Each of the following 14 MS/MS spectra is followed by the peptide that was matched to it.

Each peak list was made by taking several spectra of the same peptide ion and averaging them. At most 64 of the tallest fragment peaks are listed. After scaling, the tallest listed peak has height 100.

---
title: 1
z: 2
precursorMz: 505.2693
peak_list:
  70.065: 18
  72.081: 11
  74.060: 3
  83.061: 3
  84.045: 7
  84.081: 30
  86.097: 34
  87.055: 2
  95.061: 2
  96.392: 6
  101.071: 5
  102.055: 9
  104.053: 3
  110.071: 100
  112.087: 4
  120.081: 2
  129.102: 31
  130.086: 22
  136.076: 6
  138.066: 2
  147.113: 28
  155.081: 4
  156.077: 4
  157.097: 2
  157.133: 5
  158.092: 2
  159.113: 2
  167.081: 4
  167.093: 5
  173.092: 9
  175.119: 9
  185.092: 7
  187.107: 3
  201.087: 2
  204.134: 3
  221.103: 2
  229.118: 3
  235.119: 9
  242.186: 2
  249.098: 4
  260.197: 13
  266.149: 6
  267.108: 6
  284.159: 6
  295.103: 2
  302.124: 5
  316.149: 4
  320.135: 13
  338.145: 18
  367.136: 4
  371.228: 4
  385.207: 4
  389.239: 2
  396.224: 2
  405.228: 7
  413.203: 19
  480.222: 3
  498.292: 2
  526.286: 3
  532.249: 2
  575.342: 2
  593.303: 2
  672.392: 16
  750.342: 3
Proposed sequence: AEHPSVEIK (prob. 0.99)
Peak annotations:
147.113  y1 +K
260.197  y2 +I
389.239  y3 +E
575.342  y5 +SV
672.392  y6 +P
405.228  y7(2+) +H
201.087  b2 +AE
338.145  b3 +H
750.342  b7
129.102  y1-H2O
130.086  y1-NH3
242.186  y2-H2O
371.228  y3-H2O
396.224  y7-H2O(2+)
320.135  b3-H2O
173.092  a2
157.097  internal PS-CO
159.113  internal SV-CO
167.081  internal PS-H2O
185.092  internal PS
187.107  internal SV
229.118  internal VE
235.119  internal HP
249.098  internal EH-H2O
266.149  internal PSV-H2O
267.108  internal EH
284.159  internal PSV
316.149  internal SVE
413.203  internal PSVE
526.286  internal PSVEI
70.065  immonium P
72.081  immonium V
84.045  immonium E-H2O
84.081  immonium K-NH3
86.097  immonium L/I
102.055  immonium E
110.071  immonium H

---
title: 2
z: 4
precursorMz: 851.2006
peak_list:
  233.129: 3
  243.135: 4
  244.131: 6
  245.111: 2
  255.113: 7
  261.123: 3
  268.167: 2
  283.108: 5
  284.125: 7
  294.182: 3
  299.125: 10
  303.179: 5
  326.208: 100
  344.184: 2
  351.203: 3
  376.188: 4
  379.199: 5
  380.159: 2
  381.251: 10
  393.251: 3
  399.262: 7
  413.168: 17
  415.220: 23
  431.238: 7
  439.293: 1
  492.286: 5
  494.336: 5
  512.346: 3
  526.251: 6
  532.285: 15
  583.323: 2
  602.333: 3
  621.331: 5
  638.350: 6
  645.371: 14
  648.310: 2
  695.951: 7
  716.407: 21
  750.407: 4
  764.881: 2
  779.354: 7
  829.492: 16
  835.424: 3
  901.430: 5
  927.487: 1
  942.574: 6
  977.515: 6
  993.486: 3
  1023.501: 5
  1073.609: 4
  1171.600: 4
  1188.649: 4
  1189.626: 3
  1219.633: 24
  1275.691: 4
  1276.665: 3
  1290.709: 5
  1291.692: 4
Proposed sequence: ALITLPENAHVM[+15.9949]PPVVIEDASDMLLAITQAGR (prob. 0.85) or ALITLPENAHVMPPVVIEDASDM[+15.9949]LLAITQAGR (prob. 0.05)
Same sequence; the site is what is uncertain.
Peak annotations under the best match:
303.179  y3 +AGR
431.238  y4 +Q
532.285  y5 +T
645.371  y6 +I
716.407  y7 +A
829.492  y8 +L
942.574  y9 +L
1073.609  y10 +M
1188.649  y11 +D
399.262  b4
512.346  b5 +L
381.251  b4-H2O
494.336  b5-H2O
294.182  internal PPV
393.251  internal PPVV
648.310  internal PENAHV

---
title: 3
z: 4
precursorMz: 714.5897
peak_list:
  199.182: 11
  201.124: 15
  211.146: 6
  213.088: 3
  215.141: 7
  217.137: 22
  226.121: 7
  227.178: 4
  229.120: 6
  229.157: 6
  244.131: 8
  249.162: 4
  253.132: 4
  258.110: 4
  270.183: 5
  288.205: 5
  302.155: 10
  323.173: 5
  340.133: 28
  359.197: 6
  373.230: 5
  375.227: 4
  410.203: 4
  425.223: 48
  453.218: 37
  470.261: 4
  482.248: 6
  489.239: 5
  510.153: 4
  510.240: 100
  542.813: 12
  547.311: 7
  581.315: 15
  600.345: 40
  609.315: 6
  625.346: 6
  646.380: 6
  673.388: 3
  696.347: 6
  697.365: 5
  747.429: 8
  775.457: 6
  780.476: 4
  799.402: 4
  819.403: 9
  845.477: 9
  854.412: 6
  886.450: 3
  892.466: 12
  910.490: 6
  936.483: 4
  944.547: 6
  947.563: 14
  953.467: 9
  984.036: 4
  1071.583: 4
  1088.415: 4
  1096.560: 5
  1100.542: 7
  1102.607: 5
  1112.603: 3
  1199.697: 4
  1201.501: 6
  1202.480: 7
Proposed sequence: AAGEKPENGVFWESAGEGEYTVADITK (prob. 0.90)
Peak annotations:
547.311  y5
646.380  y6 +V
747.429  y7 +T
910.490  y8 +Y
1096.560  y10 +GE
854.412  b9
953.467  b10 +V
1100.542  b11 +F

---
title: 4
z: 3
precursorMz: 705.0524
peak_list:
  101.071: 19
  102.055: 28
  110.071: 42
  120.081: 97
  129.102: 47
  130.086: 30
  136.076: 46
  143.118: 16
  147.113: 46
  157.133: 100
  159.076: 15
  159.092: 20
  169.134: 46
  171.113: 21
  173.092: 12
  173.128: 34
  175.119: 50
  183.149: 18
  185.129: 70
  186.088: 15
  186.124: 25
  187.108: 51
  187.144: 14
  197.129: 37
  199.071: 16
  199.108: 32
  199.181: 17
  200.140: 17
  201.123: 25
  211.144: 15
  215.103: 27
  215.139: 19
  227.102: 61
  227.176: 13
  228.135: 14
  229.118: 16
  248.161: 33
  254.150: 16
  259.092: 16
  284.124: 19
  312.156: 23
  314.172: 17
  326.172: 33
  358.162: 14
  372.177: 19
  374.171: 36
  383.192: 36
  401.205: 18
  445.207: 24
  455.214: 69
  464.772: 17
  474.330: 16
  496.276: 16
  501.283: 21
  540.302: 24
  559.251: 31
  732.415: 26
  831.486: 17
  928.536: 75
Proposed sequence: ALESLPEFANLPVEELITK (prob. 0.99)
Peak annotations:
147.113  y1 +K
248.161  y2 +T
474.330  y4 +LI
732.415  y6 +EE
831.486  y7 +V
928.536  y8 +P
464.772  y8(2+)
185.129  b2 +AL
314.172  b3 +E
401.205  b4 +S
129.102  y1-H2O
130.086  y1-NH3
383.192  b4-H2O
496.276  b5-H2O
157.133  a2
326.172  internal PVE
358.162  internal VEE
372.177  internal EEL
374.171  internal PEF
445.207  internal PEFA
455.214  internal PVEE
559.251  internal PEFAN
102.055  immonium E
120.081  immonium F

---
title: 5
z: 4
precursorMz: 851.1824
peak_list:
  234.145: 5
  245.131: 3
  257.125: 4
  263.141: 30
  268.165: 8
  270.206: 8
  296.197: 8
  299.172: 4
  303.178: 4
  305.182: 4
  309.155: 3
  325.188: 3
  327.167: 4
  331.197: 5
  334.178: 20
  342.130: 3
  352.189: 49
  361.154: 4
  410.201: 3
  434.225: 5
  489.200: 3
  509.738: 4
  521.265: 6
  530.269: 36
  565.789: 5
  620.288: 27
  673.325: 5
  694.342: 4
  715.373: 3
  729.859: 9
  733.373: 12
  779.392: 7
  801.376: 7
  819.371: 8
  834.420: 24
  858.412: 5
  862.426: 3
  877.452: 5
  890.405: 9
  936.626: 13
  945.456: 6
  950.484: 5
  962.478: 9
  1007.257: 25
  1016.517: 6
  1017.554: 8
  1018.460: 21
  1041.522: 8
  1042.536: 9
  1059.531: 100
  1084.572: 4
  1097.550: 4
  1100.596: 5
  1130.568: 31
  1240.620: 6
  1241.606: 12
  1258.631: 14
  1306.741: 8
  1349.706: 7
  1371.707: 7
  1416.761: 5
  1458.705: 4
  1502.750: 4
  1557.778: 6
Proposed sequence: AMKPDEFAQIQQAVITQMLQAPQTLGEEASK (prob. 0.99)
Peak annotations:
234.145  y2 +SK
305.182  y3 +A
434.225  y4 +E
620.288  y6 +GE
733.373  y7 +L
834.420  y8 +T
962.478  y9 +Q
1059.531  y10 +P
530.269  y10(2+)
1130.568  y11 +A
565.789  y11(2+)
1258.631  y12 +Q
1371.707  y13 +L
1502.750  y14 +M
819.371  b7
890.405  b8 +A
1018.460  b9 +Q
509.738  b9(2+)
694.342  b12(2+) +IQQ
1458.705  b13 +A
729.859  b13(2+)
1557.778  b14 +V
779.392  b14(2+)
950.484  b17(2+) +ITQ
945.456  y9-NH3
1041.522  y10-H2O
521.265  y10-H2O(2+)
1240.620  y12-H2O
1241.606  b11-H2O
877.452  b16-H2O(2+)
245.131  internal ML
257.125  internal QQ
299.172  internal QAV
309.155  internal PQT-H2O
327.167  internal PQT
342.130  internal PDE
361.154  internal TQM
489.200  internal PDEF
1042.536  y10-H2O M+1

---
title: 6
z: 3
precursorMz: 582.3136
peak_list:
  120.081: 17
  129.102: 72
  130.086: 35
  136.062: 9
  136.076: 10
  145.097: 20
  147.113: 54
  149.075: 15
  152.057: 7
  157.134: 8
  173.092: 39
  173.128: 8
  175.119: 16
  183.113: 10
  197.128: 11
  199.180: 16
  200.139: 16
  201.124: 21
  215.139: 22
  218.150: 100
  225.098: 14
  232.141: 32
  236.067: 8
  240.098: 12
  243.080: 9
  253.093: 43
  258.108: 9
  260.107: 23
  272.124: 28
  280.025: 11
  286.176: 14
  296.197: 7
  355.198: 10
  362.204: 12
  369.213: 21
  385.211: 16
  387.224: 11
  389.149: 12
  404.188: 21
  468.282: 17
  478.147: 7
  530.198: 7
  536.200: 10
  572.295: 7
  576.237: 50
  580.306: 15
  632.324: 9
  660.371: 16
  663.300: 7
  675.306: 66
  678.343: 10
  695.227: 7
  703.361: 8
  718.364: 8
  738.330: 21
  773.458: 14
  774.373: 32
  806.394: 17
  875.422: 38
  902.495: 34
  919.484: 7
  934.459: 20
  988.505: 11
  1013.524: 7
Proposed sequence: AAIEAKMQELAQVSQK (prob. 0.90)
Peak annotations:
147.113  y1 +K
362.204  y3 +SQ
660.371  y6 +AQV
773.458  y7 +L
387.224  y7(2+)
902.495  y8 +E
385.211  b4
129.102  y1-H2O
130.086  y1-NH3
173.092  y3-NH3(2+)
572.295  y5-NH3
1013.524  y9-NH3

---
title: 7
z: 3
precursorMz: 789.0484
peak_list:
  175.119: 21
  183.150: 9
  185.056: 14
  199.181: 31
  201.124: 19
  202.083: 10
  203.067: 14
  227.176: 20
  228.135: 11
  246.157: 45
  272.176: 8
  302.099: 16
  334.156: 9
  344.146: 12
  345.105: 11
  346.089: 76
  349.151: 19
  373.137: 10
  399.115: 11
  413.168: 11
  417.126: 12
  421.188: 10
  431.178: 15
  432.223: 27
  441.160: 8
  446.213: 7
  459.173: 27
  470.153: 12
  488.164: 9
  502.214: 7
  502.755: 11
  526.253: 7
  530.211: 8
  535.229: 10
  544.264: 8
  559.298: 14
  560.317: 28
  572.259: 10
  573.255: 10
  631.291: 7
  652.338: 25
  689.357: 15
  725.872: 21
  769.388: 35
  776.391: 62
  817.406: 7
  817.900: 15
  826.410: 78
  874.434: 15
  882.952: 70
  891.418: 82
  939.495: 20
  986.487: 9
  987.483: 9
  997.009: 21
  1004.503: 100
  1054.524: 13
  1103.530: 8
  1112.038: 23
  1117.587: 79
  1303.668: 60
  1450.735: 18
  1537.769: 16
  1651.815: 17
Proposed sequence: AAN[+0.9840]DDLLNSFWLLDSEKGEAR (prob. 0.99)
Peak annotations:
175.119  y1 +R
246.157  y2 +A
432.223  y4 +GE
560.317  y5 +K
689.357  y6 +E
776.391  y7 +S
891.418  y8 +D
446.213  y8(2+)
1004.503  y9 +L
502.755  y9(2+)
1117.587  y10 +L
559.298  y10(2+)
1303.668  y11 +W
652.338  y11(2+)
1450.735  y12 +F
725.872  y12(2+)
1537.769  y13 +S
769.388  y13(2+)
1651.815  y14 +N
826.410  y14(2+)
882.952  y15(2+) +L
939.495  y16(2+) +L
997.009  y17(2+) +D
1054.524  y18(2+) +D
1112.038  y19(2+) +N[+0.9840]
373.137  b4
488.164  b5 +D
986.487  y9-H2O
987.483  y9-NH3
817.406  y14-H2O(2+)
817.900  y14-NH3(2+)
874.434  y15-NH3(2+)
1103.530  y19-NH3(2+)
470.153  b5-H2O
185.056  internal DS-H2O
199.181  internal LL-CO
202.083  internal NS
203.067  internal DS
227.176  internal LL
228.135  internal LN
302.099  internal AN[+0.9840]D
334.156  internal FW
344.146  internal DDL
346.089  internal N[+0.9840]DD
349.151  internal NSF
417.126  internal AN[+0.9840]DD
421.188  internal SFW
459.173  internal N[+0.9840]DDL
535.229  internal NSFW

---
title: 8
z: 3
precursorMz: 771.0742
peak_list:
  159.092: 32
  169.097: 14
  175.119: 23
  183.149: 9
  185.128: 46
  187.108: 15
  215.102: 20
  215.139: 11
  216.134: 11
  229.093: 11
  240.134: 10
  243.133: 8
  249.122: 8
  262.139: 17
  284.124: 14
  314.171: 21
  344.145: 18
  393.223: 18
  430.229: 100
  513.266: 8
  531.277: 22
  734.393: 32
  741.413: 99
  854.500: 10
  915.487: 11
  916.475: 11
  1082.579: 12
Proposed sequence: ALEFSKPAAWQNNLPLTPADK (prob. 0.99)
Peak annotations:
262.139  y2 +DK
430.229  y4 +PA
531.277  y5 +T
741.413  y7 +PL
854.500  y8 +L
1082.579  y10 +NN
185.128  b2 +AL
314.171  b3 +E
915.487  b9
513.266  y5-H2O
169.097  internal PA
215.139  internal LT
216.134  internal SK
229.093  internal NN
240.134  internal PAA
243.133  internal LE
284.124  internal PAD
159.092  immonium W
916.475  b9 M+1

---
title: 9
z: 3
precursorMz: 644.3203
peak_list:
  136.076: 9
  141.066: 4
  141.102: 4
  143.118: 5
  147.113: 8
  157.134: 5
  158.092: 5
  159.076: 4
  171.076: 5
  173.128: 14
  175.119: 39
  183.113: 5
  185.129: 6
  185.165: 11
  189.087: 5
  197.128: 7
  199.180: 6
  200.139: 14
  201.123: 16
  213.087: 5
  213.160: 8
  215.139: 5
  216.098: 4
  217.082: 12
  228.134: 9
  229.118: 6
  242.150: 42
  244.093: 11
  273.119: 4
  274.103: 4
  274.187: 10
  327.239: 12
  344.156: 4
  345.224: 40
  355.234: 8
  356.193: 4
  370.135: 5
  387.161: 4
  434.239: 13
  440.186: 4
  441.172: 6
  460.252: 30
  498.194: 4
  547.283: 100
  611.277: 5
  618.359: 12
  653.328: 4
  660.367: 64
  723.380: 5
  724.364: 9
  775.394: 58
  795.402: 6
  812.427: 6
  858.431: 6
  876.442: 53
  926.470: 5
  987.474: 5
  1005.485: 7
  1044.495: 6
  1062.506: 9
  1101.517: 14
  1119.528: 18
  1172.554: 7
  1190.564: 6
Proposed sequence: AGLINSGGAAGGETDLSDAVR (prob. 0.99)
Peak annotations:
175.119  y1 +R
274.187  y2 +V
345.224  y3 +A
460.252  y4 +D
547.283  y5 +S
660.367  y6 +L
775.394  y7 +D
876.442  y8 +T
1005.485  y9 +E
1062.506  y10 +G
1119.528  y11 +G
1190.564  y12 +A
242.150  b3 +AGL
355.234  b4 +I
812.427  b10
926.470  b12 +GG
158.092  y1-NH3
858.431  y8-H2O
987.474  y9-H2O
1044.495  y10-H2O
1101.517  y11-H2O
1172.554  y12-H2O
653.328  b8-NH3
723.380  b9-H2O
724.364  b9-NH3
795.402  b10-NH3
327.239  a4
173.128  internal LS-CO
183.113  internal LS-H2O
189.087  internal TD-CO
200.139  internal IN-CO
201.123  internal LS
217.082  internal TD
228.134  internal IN
229.118  internal DL
244.093  internal GGE
273.119  internal SGGA
274.103  internal SDA

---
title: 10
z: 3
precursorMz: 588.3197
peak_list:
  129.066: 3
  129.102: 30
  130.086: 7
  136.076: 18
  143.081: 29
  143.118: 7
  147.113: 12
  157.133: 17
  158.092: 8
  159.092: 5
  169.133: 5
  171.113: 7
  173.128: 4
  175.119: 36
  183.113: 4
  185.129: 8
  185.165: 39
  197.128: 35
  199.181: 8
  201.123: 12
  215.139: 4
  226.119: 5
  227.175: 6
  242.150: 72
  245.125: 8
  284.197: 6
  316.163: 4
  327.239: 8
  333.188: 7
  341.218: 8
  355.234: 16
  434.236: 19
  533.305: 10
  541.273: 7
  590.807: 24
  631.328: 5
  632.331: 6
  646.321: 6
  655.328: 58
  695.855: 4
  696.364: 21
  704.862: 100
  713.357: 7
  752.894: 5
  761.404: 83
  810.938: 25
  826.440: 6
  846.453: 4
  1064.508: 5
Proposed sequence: AAVLVEVNRDYVTASR (prob. 0.99)
Peak annotations:
175.119  y1 +R
333.188  y3 +AS
434.236  y4 +T
533.305  y5 +V
696.364  y6 +Y
541.273  y9(2+) +NRD
590.807  y10(2+) +V
655.328  y11(2+) +E
704.862  y12(2+) +V
761.404  y13(2+) +L
810.938  y14(2+) +V
846.453  y15(2+) +A
143.081  b2 +AA
242.150  b3 +V
355.234  b4 +L
158.092  y1-NH3
245.125  y2-NH3
316.163  y3-NH3
1064.508  y9-NH3
646.321  y11-H2O(2+)
695.855  y12-H2O(2+)
752.894  y13-NH3(2+)
327.239  a4
143.118  internal AV-CO
171.113  internal AV
173.128  internal VT-CO
183.113  internal VT-H2O
201.123  internal VT
284.197  internal AVL
136.076  immonium Y

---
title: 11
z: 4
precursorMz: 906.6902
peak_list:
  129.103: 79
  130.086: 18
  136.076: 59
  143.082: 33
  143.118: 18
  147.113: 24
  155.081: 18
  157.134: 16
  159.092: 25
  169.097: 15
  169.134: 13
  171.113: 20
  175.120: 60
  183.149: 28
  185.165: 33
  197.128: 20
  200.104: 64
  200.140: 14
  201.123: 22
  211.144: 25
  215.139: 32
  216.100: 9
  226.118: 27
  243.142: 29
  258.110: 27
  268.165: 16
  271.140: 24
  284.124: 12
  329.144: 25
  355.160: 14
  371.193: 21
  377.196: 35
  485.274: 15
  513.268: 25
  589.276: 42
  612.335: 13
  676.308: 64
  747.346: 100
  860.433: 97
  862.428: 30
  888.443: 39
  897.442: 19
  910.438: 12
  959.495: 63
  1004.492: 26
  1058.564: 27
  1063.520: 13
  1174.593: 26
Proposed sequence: AAGAELVGM[+15.9949]EDLADQIKKGEM[+15.9949]NFDVVIASPDAMR (prob. 0.90)
Peak annotations:
175.120  y1 +R
377.196  y3 +AM
589.276  y5 +PD
676.308  y6 +S
747.346  y7 +A
860.433  y8 +I
959.495  y9 +V
1058.564  y10 +V
143.082  b2 +AA
200.104  b3 +G
271.140  b4 +A
513.268  b6 +EL
612.335  b7 +V
243.142  a4
485.274  a6
258.110  internal GAE
284.124  internal PDA
329.144  internal AGAE
371.193  internal GAEL

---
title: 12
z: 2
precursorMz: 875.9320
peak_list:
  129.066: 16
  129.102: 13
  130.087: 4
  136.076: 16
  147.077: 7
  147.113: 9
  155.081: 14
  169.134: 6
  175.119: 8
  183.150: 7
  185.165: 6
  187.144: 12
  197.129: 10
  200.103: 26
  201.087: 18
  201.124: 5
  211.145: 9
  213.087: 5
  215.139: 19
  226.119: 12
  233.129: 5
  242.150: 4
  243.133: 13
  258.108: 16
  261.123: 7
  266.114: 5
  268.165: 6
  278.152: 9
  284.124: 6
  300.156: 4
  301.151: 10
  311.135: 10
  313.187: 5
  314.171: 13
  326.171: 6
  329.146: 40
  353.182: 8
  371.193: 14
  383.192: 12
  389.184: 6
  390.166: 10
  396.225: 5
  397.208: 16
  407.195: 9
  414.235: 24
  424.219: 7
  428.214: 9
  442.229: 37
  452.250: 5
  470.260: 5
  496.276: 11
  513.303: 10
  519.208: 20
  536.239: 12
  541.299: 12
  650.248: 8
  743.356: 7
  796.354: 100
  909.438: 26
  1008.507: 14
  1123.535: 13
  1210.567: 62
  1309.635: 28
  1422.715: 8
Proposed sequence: AGAELVSDVLPYEEMK (prob. 0.99)
Peak annotations:
147.113  y1 +K
278.152  y2 +M
407.195  y3 +E
536.239  y4 +E
796.354  y6 +PY
909.438  y7 +L
1008.507  y8 +V
1123.535  y9 +D
1210.567  y10 +S
1309.635  y11 +V
1422.715  y12 +L
129.066  b2 +AG
200.103  b3 +A
329.146  b4 +E
442.229  b5 +L
541.299  b6 +V
743.356  b8 +SD
129.102  y1-H2O
130.087  y1-NH3
389.184  y3-H2O
390.166  y3-NH3
519.208  y4-NH3
311.135  b4-H2O
424.219  b5-H2O
301.151  a4
414.235  a5
513.303  a6
183.150  internal LP-CO
201.087  internal AE
211.145  internal LP
215.139  internal EL-CO
233.129  internal PY-CO
243.133  internal EL
258.108  internal GAE
261.123  internal PY
314.171  internal AEL
371.193  internal GAEL
650.248  internal PYEEM
136.076  immonium Y

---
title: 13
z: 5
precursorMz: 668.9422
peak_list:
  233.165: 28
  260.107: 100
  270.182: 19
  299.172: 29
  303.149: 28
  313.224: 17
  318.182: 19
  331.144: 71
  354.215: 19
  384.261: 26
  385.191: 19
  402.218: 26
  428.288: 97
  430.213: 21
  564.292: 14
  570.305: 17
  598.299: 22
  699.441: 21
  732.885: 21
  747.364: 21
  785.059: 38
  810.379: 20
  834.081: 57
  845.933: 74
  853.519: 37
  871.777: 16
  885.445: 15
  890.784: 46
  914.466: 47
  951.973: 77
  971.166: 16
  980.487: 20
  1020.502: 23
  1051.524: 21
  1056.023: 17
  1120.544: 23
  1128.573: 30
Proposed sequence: AGMAVGLAGLFIEAHPDPEHAKC[+57.0215]DGPSALPLAK (prob. 0.99)
Peak annotations:
428.288  y4
699.441  y7 +SAL
853.519  y9 +GP
1128.573  y11 +C[+57.0215]D
732.885  y14(2+) +HAK
845.933  y16(2+) +PE
564.292  y16(3+)
951.973  y18(2+) +PD
1020.502  y19(2+) +H
1056.023  y20(2+) +A
1120.544  y21(2+) +E
747.364  y21(3+)
785.059  y22(3+) +I
834.081  y23(3+) +F
871.777  y24(3+) +L
890.784  y25(3+) +G
914.466  y26(3+) +A
971.166  y28(3+) +GL
260.107  b3 +AGM
331.144  b4 +A
430.213  b5 +V
313.224  y3-H2O
303.149  a4
402.218  a5
270.182  internal VGL
299.172  internal GLAG
318.182  internal GLF

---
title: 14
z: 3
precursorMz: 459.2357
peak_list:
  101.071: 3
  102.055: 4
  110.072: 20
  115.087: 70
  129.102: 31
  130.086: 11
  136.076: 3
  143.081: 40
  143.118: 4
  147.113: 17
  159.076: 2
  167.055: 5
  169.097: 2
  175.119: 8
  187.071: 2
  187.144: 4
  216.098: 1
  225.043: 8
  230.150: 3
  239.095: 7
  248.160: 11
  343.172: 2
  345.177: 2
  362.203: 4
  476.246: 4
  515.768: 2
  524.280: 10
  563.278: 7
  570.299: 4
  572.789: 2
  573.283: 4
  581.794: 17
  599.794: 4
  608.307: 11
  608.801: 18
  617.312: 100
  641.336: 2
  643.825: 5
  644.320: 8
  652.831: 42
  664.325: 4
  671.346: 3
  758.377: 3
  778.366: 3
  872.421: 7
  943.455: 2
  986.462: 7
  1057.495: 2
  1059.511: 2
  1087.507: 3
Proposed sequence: AAADRLNTSNNTK (prob. 0.99)
Peak annotations:
147.113  y1 +K
248.160  y2 +T
362.203  y3 +N
476.246  y4 +N
563.278  y5 +S
664.325  y6 +T
778.366  y7 +N
524.280  y9(2+) +RL
581.794  y10(2+) +D
617.312  y11(2+) +A
652.831  y12(2+) +A
143.081  b2 +AA
129.102  y1-H2O
130.086  y1-NH3
230.150  y2-H2O
345.177  y3-NH3
515.768  y9-NH3(2+)
572.789  y10-H2O(2+)
573.283  y10-NH3(2+)
608.307  y11-H2O(2+)
608.801  y11-NH3(2+)
643.825  y12-H2O(2+)
644.320  y12-NH3(2+)
115.087  a2
159.076  internal AD-CO
187.071  internal AD
216.098  internal NT
343.172  internal ADR

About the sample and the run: Species of origin: Escherichia coli. The fragmentation method was HCD.